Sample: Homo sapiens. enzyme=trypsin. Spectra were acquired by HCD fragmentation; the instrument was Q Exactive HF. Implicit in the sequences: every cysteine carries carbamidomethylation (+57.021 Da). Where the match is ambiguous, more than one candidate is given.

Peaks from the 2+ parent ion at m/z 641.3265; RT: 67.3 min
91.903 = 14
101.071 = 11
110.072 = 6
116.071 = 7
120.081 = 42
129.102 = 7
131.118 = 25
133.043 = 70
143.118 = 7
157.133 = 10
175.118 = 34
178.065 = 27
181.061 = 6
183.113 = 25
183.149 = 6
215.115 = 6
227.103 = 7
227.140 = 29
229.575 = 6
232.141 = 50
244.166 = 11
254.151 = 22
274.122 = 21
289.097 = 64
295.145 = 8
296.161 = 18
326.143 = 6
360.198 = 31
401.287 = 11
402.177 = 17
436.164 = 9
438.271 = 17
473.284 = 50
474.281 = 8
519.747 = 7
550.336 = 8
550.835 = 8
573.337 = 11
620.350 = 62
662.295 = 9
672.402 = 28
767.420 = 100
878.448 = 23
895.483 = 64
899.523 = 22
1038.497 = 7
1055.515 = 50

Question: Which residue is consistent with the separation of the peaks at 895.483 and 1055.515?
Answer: Gap: 160.032 | Match: cysteine (C) with carbamidomethylation | Residue mass: 160.031

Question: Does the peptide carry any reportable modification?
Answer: Yes. Modification(s): acetylation on the N-terminus.

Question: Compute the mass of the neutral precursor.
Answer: The calculation (m/z − 1.00728) × 2 returns 1280.638 Da.

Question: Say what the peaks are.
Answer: y1 = 175.118 | y2 = 232.141 | y3 = 360.198 | y4 = 473.284 | y5 = 620.350 | y6 = 767.420 | y7 = 895.483 | y8 = 1055.515 | b2 = 227.140 | b5 = 662.295 | y2-NH3 = 215.115 | y7-NH3 = 878.448 | y8-NH3 = 1038.497 | y8-NH3++ = 519.747 | int(IC) = 274.122 | int(CQ) = 289.097 | int(FF) = 295.145 | int(CQF) = 436.164 | imm. Q = 101.071 | imm. F = 120.081 | imm. C(cam) = 133.043

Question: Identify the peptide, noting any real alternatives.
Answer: {"[Acetyl]-AICQFFLQGR": "99%"}

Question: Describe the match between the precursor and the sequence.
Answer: The error is +3.8 ppm, given a calculated m/z of 641.3241.

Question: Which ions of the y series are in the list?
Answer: y1, y2, y3, y4, y5, y6, y7 and y8.

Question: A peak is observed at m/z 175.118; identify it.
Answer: The identity of the m/z 175.118 peak is y1: the last residue (R), charge 1+.